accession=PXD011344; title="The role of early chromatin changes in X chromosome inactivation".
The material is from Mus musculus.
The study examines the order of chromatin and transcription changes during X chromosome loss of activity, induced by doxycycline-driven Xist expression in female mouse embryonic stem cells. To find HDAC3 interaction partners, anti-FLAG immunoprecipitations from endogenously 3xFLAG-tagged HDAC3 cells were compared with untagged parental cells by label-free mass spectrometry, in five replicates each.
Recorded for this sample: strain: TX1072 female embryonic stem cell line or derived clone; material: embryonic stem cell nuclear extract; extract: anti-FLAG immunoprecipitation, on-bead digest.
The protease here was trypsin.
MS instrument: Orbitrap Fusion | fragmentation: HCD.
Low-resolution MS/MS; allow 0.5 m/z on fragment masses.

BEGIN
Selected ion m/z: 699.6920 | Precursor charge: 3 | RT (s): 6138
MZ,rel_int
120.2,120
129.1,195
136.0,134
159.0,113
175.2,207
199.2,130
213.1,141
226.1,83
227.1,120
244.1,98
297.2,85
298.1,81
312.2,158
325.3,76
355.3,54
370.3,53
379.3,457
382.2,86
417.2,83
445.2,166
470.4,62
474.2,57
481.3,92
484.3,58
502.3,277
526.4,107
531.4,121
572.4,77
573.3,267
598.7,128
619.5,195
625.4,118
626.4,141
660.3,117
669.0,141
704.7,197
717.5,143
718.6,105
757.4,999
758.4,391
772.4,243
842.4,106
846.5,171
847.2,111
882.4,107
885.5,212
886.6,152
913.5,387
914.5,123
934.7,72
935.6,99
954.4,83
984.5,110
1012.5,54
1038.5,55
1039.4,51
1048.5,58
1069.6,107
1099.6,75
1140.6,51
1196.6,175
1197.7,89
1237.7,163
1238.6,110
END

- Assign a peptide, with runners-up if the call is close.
  (-17.03)-QSVFGASSLPAGVGVPEQLDR
Confidence in the match: 0.99

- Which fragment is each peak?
  120.2	Imm-F
175.2	y1
199.2	b2
379.3	y6^2
417.2	a4
445.2	b4
470.4	b10-18^2
474.2	a5
484.3	b5-18
502.3	b5
526.4	y10-18^2
531.4	y4
573.3	b6
619.5	y12^2
660.3	y5 or b7
757.4	y6
758.4	y6+i
842.4	b9-18
913.5	y8
914.5	y8+i
984.5	y20-18^2
1012.5	y9
1069.6	y10
1140.6	y11
1237.7	y12
1238.6	y12+i

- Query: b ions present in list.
  b2, b4, b5 and b6.

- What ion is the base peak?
  Ion: y6. m/z: 757.4. Corresponds to the last 6 residues (PEQLDR), charge 1+.